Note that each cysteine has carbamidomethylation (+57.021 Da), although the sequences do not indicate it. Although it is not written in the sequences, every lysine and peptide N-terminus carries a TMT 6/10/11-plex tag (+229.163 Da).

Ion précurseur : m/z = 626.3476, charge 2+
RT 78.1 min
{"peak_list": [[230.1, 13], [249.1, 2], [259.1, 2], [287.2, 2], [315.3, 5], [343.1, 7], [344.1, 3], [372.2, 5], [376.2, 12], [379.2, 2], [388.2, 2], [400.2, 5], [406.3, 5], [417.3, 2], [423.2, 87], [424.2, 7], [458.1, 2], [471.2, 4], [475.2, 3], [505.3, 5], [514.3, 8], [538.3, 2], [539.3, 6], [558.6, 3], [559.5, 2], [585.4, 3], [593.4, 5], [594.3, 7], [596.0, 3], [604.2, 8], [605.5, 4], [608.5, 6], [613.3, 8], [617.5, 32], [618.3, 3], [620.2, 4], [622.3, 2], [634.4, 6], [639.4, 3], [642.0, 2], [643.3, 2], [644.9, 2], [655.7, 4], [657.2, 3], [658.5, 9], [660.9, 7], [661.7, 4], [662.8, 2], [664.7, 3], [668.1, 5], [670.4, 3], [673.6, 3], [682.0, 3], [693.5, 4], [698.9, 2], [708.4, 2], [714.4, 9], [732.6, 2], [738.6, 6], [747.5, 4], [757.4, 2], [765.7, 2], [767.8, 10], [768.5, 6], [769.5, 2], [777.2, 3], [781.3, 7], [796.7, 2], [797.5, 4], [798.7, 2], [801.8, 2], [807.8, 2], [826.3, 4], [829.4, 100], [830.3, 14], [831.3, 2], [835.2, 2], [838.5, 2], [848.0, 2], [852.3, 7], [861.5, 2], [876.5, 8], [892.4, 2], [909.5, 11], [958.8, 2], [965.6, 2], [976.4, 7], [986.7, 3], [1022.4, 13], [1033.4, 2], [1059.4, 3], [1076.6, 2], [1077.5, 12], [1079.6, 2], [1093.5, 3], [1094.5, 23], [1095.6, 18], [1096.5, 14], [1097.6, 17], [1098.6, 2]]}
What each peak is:
423.2	y_3
852.3	y_7
287.2	b_1
400.2	b_2
514.3	b_3
613.3	b_4
714.4	b_5
829.4	b_6
976.4	b_7
1077.5	b_8
1059.4	b_8-H2O
372.2	a_2
585.4	a_4
617.5	precursor-H2O++
424.2	y_3 13C
830.3	b_6 13C
Possible identities: {"GINVTDFTR": "99%"}
Calculated mass: 1250.6822 Da
Bonds covered: 8 of 8
Neutral mass: 1250.681 Da

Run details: The sample material stems from Homo sapiens. The digest was prepared with trypsin. The instrument in this experiment was Orbitrap Fusion; ions were fragmented by CID. The fragment scans are low resolution (about ±0.5 m/z).